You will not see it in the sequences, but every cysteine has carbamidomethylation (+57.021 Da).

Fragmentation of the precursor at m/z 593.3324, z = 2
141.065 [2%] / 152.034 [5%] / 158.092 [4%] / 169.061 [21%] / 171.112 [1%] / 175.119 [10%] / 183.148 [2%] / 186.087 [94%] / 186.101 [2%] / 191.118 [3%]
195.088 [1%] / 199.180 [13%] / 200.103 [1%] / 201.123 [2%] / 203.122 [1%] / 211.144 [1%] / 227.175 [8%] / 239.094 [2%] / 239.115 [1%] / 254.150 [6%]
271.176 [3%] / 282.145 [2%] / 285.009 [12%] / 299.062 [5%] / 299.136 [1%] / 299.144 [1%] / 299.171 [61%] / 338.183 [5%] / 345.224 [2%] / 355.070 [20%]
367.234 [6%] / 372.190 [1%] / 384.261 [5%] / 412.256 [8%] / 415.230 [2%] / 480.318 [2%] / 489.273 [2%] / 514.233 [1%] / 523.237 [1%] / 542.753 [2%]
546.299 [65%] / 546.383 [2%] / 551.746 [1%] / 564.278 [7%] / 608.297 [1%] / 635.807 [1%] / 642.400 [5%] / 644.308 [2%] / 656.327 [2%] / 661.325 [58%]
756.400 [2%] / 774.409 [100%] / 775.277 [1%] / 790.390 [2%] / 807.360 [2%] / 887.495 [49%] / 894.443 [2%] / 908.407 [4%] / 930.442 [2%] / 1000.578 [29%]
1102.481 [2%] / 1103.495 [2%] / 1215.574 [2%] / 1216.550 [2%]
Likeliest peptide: GQLILDGGSGIR (99%)
Formula: C50H88N16O17
Calculated monoisotopic mass: 1184.6513 Da
Mass error: -0.9 ppm
Matched intensity: 80%
Backbone bonds with an ion: 8 of 11
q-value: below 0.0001
Protein: MBL fold metallo-hydrolase (B9G79_02745, A0A1Z3N504)
Neutral mass: 1184.650 Da
Residues whose order the peaks leave open: G1-Q2, G8-S9, G10-I11
Ion assignments:
* 175.119 = y1+
* 345.224 = y3+
* 489.273 = y5+
* 546.299 = y6+
* 661.325 = y7+
* 774.409 = y8+
* 887.495 = y9+
* 1000.578 = y10+
* 186.087 = b2+
* 299.171 = b3+
* 412.256 = b4+
* 415.230 = y4-NH3+
* 756.400 = y8-H2O+
* 169.061 = b2-NH3+
* 282.145 = b3-NH3+
* 158.092 = a2+
* 271.176 = a3+
* 384.261 = a4+
* 171.112 = internal-GI
* 199.180 = internal-LI-CO
* 227.175 = internal-LI

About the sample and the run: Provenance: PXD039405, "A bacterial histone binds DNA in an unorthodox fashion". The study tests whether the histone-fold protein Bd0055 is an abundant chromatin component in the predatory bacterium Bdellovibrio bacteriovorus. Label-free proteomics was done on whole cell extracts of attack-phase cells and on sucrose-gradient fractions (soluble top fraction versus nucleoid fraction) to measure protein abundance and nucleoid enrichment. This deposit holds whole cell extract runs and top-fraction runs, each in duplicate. Conditions of this sample: organism: Bdellovibrio bacteriovorus; material: cells; extract: whole cell extract; method: Q Exactive, HCD, 120 min gradient. Digestion enzyme: trypsin. Which fragmentation method? HCD.